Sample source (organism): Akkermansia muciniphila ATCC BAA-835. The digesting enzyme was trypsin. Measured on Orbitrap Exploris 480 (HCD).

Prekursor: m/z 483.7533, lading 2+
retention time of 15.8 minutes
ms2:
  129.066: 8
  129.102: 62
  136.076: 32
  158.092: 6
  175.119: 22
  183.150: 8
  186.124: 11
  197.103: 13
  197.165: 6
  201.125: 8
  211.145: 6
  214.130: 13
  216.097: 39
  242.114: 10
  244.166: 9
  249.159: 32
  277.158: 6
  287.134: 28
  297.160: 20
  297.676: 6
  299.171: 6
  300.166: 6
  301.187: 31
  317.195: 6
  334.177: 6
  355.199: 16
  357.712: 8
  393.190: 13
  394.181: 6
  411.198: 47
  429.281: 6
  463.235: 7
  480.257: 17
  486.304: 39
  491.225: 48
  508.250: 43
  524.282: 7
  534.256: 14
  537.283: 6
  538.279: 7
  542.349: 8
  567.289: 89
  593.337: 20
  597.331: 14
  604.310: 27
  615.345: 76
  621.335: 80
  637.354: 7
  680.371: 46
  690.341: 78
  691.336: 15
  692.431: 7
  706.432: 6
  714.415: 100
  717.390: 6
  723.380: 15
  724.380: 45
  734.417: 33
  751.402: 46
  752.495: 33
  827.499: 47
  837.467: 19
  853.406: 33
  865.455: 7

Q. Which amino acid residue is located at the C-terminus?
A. Arginine, R.

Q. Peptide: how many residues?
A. Number of residues: 9.

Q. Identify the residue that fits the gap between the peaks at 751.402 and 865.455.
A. Observed 114.053, residue mass 114.043, matched to asparagine (N).

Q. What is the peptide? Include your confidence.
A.
1) TNALSYAAR (near certain)

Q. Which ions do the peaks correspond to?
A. 567.29 y5, 751.40 y7, 680.37 y6, 216.10 b2, 136.08 immonium Y, 287.13 b3, 175.12 y1, 480.26 y4, 865.46 y8, 463.24 y4-NH3, 158.09 y1-NH3, 299.17 internal-NAL, 300.17 y3-NH3, 317.20 y3

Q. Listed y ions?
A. y1, y3, y4, y5, y6, y7 and y8.

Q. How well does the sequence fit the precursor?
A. Calculation gives m/z 483.7538, hence an error of -1.0 ppm.